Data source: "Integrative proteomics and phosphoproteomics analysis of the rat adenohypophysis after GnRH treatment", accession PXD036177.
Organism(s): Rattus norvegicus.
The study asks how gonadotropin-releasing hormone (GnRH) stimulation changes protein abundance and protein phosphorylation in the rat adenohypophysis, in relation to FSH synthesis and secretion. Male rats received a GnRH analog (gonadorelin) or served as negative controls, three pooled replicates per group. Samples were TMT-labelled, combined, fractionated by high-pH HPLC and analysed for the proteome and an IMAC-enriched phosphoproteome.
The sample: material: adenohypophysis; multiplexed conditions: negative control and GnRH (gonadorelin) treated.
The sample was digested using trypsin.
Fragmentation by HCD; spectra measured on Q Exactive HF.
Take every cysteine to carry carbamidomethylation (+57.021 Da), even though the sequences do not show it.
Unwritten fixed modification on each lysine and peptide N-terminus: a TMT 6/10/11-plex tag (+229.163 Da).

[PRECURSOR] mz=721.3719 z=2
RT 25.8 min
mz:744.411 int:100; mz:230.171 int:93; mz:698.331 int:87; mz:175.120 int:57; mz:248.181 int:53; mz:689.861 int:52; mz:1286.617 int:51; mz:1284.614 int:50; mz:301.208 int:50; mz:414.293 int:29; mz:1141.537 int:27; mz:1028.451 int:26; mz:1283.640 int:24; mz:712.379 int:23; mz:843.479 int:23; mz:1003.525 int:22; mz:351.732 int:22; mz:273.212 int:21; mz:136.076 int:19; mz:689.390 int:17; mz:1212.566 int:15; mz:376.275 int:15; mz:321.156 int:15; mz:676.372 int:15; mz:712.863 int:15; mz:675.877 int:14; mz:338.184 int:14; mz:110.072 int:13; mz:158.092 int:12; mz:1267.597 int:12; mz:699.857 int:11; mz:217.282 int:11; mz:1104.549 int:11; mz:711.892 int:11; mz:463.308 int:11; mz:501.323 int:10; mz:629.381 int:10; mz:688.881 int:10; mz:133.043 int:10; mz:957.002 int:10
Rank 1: ALSQDVCTYR (99%)
Formula: C58[13C]4H101N16[15N]O20S | Monoisotopic mass: 1440.7234 Da | Mass error: +4.0 ppm | Share of listed intensity explained: 58% | From protein: Thyrotropin subunit beta (Tshb, P04652) | Position in protein: 66-75 | Organism: Rattus norvegicus | Measured neutral mass: 1440.729 Da | Order not shown by the fragments: C7-T8
Peak annotations:
y1 175.120
y2 338.184
y5 698.331
y8 1028.451
y9 1141.537
b1 301.208
b2 414.293
b3 501.323
b4 629.381
b5 744.411
b6 843.479
b8 1104.549
y1-NH3 158.092
y2-NH3 321.156
a1 273.212
parent-NH3++ 712.863
imm. C(cam) 133.043
imm. Y 136.076
whole tag 230.171